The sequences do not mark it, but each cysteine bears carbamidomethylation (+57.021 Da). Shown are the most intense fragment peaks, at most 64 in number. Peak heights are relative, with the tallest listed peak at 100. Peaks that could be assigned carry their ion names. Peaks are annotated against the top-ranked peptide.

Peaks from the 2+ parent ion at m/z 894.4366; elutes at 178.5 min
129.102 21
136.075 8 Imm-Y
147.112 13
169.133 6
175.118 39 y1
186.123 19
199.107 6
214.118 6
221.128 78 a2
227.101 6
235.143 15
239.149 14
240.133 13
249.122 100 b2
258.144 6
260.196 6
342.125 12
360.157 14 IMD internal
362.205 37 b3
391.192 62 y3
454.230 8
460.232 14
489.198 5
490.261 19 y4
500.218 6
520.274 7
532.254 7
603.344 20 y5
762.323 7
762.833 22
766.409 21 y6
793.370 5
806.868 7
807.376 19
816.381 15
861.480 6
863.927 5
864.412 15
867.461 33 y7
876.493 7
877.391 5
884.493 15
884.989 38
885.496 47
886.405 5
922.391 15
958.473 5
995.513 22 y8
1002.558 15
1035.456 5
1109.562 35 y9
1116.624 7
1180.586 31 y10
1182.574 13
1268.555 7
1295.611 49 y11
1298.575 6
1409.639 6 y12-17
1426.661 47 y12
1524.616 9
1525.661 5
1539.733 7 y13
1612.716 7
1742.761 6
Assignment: TFIMDANQTYLVSER (99%)
PTMs: none
Theoretical neutral mass: 1786.8560 Da
Error: +1.5 ppm
Explained intensity: 55%
Organism: Homo sapiens
Precursor neutral mass: 1786.859 Da

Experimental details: The sample was sourced from Homo sapiens. MS/MS fragmentation: HCD.